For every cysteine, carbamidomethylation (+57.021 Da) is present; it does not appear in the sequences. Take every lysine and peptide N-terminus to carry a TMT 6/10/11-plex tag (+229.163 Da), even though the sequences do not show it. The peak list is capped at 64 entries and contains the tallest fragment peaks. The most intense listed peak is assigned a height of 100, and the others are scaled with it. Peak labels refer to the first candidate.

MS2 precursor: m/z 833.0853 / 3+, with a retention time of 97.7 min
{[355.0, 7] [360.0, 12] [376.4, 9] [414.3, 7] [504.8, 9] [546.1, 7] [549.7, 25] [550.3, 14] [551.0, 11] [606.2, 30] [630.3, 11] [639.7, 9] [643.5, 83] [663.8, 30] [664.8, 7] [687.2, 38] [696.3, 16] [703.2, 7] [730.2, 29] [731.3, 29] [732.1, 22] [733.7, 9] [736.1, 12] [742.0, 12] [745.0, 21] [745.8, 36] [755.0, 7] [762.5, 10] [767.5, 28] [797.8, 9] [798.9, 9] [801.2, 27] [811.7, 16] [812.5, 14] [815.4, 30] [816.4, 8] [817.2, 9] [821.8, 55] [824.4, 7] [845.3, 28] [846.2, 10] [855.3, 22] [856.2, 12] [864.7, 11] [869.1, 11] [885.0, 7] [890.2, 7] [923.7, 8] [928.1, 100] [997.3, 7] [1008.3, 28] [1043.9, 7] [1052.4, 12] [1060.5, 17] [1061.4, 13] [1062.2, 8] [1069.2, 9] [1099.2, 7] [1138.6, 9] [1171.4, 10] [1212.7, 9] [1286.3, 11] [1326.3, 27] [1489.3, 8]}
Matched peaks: 360.0 y3 +NAR, 546.1 y5 +SV, 730.2 y7 +SP, 845.3 y8 +D, 1008.3 y9 +Y, 504.8 y9^2, 1171.4 y10 +Y, 1286.3 y11 +D, 643.5 y11^2, 821.8 y14^2 +NEL, 1099.2 y19^2, 855.3 b6, 549.7 b8^2 +NE, 606.2 b9^2 +L, 663.8 b10^2 +D, 745.8 b11^2 +Y, 928.1 b14^2 +YDS, 1060.5 b17-H2O^2, 846.2 y8 13C, 856.2 b6 13C
Call: AIAQELNELDYYDSPSVNAR (near certain, 99%)
Mods: only the fixed ones
Molecular formula: C106[13C]4H170N27[15N]O38
Bonds covered: 11 of 19
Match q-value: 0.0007
Protein: Alpha-actinin-1 (ACTN1, P12814)
Specificity: one end was not made by the enzyme
Residues whose order the peaks leave open: I2-L6, N7-E8, S16-V17, N18-R20

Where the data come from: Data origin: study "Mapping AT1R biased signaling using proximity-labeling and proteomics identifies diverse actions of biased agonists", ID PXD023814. The specimen is from Homo sapiens. Conditions of this sample: material: cells (streptavidin-enriched proximity-labeled proteins); genotype: doxycycline-inducible AT1R-APEX overexpression; extract: biotin-streptavidin enrichment; method: TMT multiplexed labeling, Orbitrap. The protease here was trypsin. Note that fragmentation was by CID. Fragment m/z values are accurate only to about 0.5.